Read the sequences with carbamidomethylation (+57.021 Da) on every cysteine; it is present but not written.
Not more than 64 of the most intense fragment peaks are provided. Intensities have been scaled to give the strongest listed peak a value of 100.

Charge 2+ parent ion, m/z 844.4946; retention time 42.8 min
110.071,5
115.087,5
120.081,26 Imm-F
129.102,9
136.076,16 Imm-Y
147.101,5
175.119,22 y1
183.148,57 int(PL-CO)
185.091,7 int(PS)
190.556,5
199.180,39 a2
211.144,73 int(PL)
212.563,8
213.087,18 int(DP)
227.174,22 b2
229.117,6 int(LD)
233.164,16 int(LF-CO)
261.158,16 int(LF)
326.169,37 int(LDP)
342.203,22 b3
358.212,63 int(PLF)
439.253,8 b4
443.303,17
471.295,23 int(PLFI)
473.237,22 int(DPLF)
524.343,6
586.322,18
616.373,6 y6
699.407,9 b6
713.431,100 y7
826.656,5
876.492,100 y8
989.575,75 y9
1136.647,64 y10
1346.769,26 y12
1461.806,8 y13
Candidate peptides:
* LLDPLFIYPSAILGR (prob. 0.99)
Mods: none
Explained intensity: 91%
Observed mass: 1686.975 Da
Residues the ladder does not order: S10-G14

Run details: Protease: trypsin. Spectrometer: Q Exactive.